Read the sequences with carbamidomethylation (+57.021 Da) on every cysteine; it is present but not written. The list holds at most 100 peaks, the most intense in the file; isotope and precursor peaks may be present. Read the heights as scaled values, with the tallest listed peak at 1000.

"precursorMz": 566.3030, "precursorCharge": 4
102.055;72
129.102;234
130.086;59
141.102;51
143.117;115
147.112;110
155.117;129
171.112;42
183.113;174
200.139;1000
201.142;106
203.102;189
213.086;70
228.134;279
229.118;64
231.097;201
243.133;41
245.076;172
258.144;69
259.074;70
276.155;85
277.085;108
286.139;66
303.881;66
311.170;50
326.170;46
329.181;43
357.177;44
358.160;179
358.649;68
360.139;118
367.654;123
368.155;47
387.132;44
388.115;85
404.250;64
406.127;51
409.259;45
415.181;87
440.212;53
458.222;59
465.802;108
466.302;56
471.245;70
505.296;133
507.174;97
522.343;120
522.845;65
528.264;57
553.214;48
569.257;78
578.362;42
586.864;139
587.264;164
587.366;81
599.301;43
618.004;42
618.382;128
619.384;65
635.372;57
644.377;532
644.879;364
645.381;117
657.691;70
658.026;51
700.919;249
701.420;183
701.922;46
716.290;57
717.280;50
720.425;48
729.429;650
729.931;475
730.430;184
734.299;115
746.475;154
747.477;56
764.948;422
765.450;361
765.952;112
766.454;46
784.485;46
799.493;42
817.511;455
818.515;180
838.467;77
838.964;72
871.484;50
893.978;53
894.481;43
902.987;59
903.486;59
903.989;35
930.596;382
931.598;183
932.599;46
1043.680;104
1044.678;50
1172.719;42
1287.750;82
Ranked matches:
  NLTEEM[+15.9949]AGLDEIIAKLTKEK - 99%
Mods: oxidation on M6
Molecular formula: C97H168N24O35S
Theoretical neutral mass: 2261.1825 Da
Precursor mass error: +0.2 ppm
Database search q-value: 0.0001
Precursor neutral mass: 2261.183 Da
Order taken from the database: N1-L2
Assigned peaks: 200.139 a2 | 729.429 y13²⁺ | 644.377 y11²⁺ | 729.931 y13²⁺+i | 817.511 y7 | 764.948 y14²⁺ | 930.596 y8 | 644.879 y11²⁺+i | 765.450 y14²⁺+i | 228.134 b2 | 700.919 y12²⁺ | 129.102 y1-H2O | 231.097 TE internal | 203.102 TE-CO internal | 730.430 y13²⁺+2i | 931.598 y8+i | 701.420 y12²⁺+i | 818.515 y7+i | 358.160 LDE internal | 245.076 DE internal | 587.264 b5 | 746.475 y6 | 586.864 y10²⁺ | 505.296 y4 | 618.382 y5 | 522.343 y9²⁺ | 360.139 TEE internal | 645.381 y11²⁺+2i | 143.117 GL-CO internal | 734.299 b6 | 765.952 y14²⁺+2i | 147.112 y1 | 277.085 EM[+15.9949] internal | 465.802 y8²⁺ | 201.142 a2+i | 1043.680 y9 | 507.174 TEEM[+15.9949] internal | 415.181 GLDE internal | 276.155 y2 | 388.115 EEM[+15.9949]-H2O internal | 1287.750 y11 | 587.366 y10²⁺+i | 569.257 b5-H2O | 838.467 y15²⁺ | 838.964 y15²⁺+i | 102.055 imm(E) | 471.245 LDEI internal | 213.086 TE-H2O internal | 259.074 EM[+15.9949]-H2O internal | 258.144 y2-H2O | 286.139 GLD internal | 522.845 y9²⁺+i | 619.384 y5+i | 404.250 y3 | 229.118 LD internal | 458.222 b4 | 902.987 y16²⁺ | 903.486 y16²⁺+i | 130.086 y1-NH3 | 635.372 y11-H2O²⁺ | 716.290 b6-H2O | 466.302 y8²⁺+i | 747.477 y6+i | 440.212 b4-H2O | 893.978 y16-H2O²⁺ | 406.127 EEM[+15.9949] internal | 717.280 b6-NH3 | 1044.678 y9+i | 311.170 b3-H2O | 720.425 y13-H2O²⁺ | 932.599 y8+2i | 701.922 y12²⁺+2i | 766.454 y14²⁺+3i | 409.259 y7²⁺ | 357.177 AGLD internal | 329.181 b3 | 894.481 y16-H2O²⁺+i | 799.493 y7-H2O | 171.112 GL internal | 1172.719 y10 | 243.133 EI internal | 903.989 y16²⁺+2i

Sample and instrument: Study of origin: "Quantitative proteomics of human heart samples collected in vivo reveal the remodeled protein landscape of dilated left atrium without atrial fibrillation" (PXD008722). Taxonomy: Homo sapiens. Conditions of this sample: material: right atrium biopsy; clinical group: mitral valve regurgitation; fraction: 3. The peptides come from proteins digested with trypsin. These are HCD spectra acquired on Q Exactive.